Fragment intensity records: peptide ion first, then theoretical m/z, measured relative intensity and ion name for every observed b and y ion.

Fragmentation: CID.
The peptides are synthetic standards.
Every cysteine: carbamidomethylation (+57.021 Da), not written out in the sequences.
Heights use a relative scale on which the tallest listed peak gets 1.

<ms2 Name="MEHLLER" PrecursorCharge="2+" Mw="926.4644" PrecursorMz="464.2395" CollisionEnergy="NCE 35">
<peak_mz>175.119 261.090 304.162 334.198 398.149 398.719 417.246 511.233 530.330 624.317 667.389 753.360 796.431</peak_mz>
<relInt>0.04 0.04 0.05 1.00 0.13 0.08 0.21 0.06 0.24 0.03 0.22 0.03 0.05</relInt>
<annotation>"y1" "b2" "y2" "y5++" "b3" "y6++" "y3" "b4" "y4" "b5" "y5" "b6" "y6"</annotation>
</ms2>

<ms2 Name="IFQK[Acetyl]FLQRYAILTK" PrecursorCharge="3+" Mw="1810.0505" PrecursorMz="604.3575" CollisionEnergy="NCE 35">
<peak_mz>261.160 361.245 389.218 432.769 474.329 496.798 545.366 552.322 553.340 559.324 626.874 633.853 669.372 706.392 708.429 711.927 725.914 775.956 819.476 832.980 849.490 947.535</peak_mz>
<relInt>0.06 0.01 0.02 0.03 0.03 0.08 0.02 0.04 0.06 0.04 0.10 0.02 0.04 0.02 0.02 0.25 0.02 1.00 0.02 0.03 0.26 0.02</relInt>
<annotation>"b2" "y3" "b3" "y7++" "y4" "y8++" "y5" "b8++" "y9++" "b4" "y10++" "b9++" "b10++" "b5" "y6" "y11++" "b11++" "y12++" "b6" "b13++" "y13++" "b7"</annotation>
</ms2>

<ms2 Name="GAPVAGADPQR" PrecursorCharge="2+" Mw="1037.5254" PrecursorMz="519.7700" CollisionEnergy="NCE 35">
<peak_mz>175.119 226.119 325.187 396.224 400.230 453.246 455.741 491.259 586.294 639.310 643.316 714.353 813.421 864.421 910.474</peak_mz>
<relInt>0.03 0.02 0.04 0.21 0.14 0.07 1.00 0.04 0.06 0.05 0.29 0.12 0.01 0.04 0.01</relInt>
<annotation>"y1" "b3" "b4" "b5" "y3" "b6" "y9++" "y10++" "y5" "b8" "y6" "y7" "y8" "b10" "y9"</annotation>
</ms2>

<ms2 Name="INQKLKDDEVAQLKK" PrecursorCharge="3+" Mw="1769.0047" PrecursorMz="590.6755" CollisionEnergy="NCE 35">
<peak_mz>228.134 242.648 258.679 275.208 294.197 299.190 343.732 356.193 363.237 388.292 408.253 420.751 465.766 478.264 484.288 516.350 523.280 542.785 592.320 597.372 627.838 643.869 686.456 691.867 707.917 725.467 748.409 771.946 812.457 815.499 828.968 840.494 930.525 955.521 1045.552 1084.563 1173.647 1183.632 1254.669 1286.731 1382.727 1495.812</peak_mz>
<relInt>0.20 0.29 0.03 0.14 0.04 0.04 0.14 0.19 0.04 0.23 0.13 0.26 0.62 0.65 0.13 0.28 0.36 0.16 0.01 0.22 0.10 0.46 0.67 0.28 0.58 0.17 0.45 0.75 0.68 0.51 1.00 0.26 0.32 0.17 0.23 0.09 0.04 0.07 0.04 0.04 0.07 0.01</relInt>
<annotation>"b2" "b4++" "y4++" "y2" "y5++" "b5++" "y6++" "b3" "b6++" "y3" "y7++" "b7++" "y8++" "b8++" "b4" "y4" "y9++" "b9++" "b10++" "b5" "b11++" "y11++" "y6" "b12++" "y12++" "b6" "b13++" "y13++" "b14++" "y7" "y14++" "b7" "y8" "b8" "y9" "b9" "y10" "b10" "b11" "y11" "b12" "b13"</annotation>
</ms2>

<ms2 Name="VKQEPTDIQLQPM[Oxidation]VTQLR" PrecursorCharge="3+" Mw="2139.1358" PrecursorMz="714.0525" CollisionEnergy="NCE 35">
<peak_mz>228.171 243.140 288.203 308.692 342.190 356.229 382.210 399.703 416.262 430.737 456.245 485.272 494.766 517.309 520.275 551.308 576.817 582.325 615.337 616.378 640.846 671.879 683.372 689.372 729.393 762.890 763.413 779.917 798.399 812.424 828.443 860.466 862.948 892.964 911.483 926.977 956.993 983.519 988.524 1039.542 1101.609 1152.626 1280.684</peak_mz>
<relInt>0.02 0.02 0.03 0.01 0.04 0.06 0.02 0.03 0.05 0.57 0.04 0.11 0.07 0.13 0.12 0.04 0.23 0.08 0.12 0.16 0.75 0.12 0.11 0.13 0.03 0.03 0.04 0.03 0.08 0.08 0.12 1.00 0.19 0.02 0.12 0.03 0.13 0.05 0.14 0.13 0.04 0.10 0.25</relInt>
<annotation>"b2" "b4++" "y2" "y5++" "b6++" "b3" "y6++" "b7++" "y3" "y7++" "b8++" "b4" "y8++" "y4" "b9++" "y9++" "b10++" "b5" "y10++" "y5" "b11++" "y11++" "b6" "b12++" "y12++" "b13++" "y6" "y13++" "b7" "b14++" "y14++" "y7" "b15++" "y15++" "b8" "b16++" "y16++" "b17++" "y8" "b9" "y9" "b10" "b11"</annotation>
</ms2>

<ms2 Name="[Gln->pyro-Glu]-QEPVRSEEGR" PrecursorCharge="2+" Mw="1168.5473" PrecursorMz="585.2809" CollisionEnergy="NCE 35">
<peak_mz>175.119 232.140 241.082 338.135 361.183 367.183 416.717 437.203 465.244 490.226 498.225 529.765 577.258 593.304 680.336 809.379 938.421 995.443</peak_mz>
<relInt>0.03 0.55 0.02 0.05 0.30 0.05 0.01 0.02 1.00 0.07 0.03 0.01 0.36 0.08 0.07 0.43 0.91 0.15</relInt>
<annotation>"y1" "y2" "b2" "b3" "y3" "y6++" "y7++" "b4" "y8++" "y4" "b9++" "y9++" "y5" "b5" "b6" "b7" "b8" "b9"</annotation>
</ms2>